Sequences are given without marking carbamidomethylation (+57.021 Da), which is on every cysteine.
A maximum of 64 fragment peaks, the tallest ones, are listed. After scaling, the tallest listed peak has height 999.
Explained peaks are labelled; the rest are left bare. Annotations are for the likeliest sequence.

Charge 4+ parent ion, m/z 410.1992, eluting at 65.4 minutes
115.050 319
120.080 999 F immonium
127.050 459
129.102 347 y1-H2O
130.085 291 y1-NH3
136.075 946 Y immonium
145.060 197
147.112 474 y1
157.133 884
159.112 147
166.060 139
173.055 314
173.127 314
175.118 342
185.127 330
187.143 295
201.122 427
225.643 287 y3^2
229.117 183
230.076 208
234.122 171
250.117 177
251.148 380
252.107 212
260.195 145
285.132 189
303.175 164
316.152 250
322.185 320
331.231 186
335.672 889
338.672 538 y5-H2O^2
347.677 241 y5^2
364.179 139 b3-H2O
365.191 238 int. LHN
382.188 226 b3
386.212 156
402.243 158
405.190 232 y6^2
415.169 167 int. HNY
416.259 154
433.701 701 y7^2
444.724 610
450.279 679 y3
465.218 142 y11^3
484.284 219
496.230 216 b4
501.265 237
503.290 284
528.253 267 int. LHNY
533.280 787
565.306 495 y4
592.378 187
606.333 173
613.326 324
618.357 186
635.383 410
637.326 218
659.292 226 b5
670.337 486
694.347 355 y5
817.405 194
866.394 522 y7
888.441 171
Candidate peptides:
  MLHNYIGDEDFRK (confidence 99%)
Modifications: none; Formula: C72H108N20O22S; Calculated monoisotopic mass: 1636.7668 Da; Backbone bonds with an ion: 10 of 12; Protein match: Aminopeptidase (NPEPPS, A0A671TTU8); Location: 469-481; Residues the ladder does not order: M1-L2, F11-R12
Looks chimeric with: GGDIAFHFNPR, charge 3, m/z 410.87; its peaks: 115.050 = b2 | 175.118 = y1 | 230.076 = b3 | 386.212 = y3 | 533.280 = y4 | 670.337 = y5 | 817.405 = y6 | 888.441 = y7

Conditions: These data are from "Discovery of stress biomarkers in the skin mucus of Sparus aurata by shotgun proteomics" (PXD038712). Sample species: Sparus aurata. Conditions of this sample: material: skin mucus; treatment: hypoxia. The protease used was trypsin. The mass spectrometer used for acquisition was Q Exactive.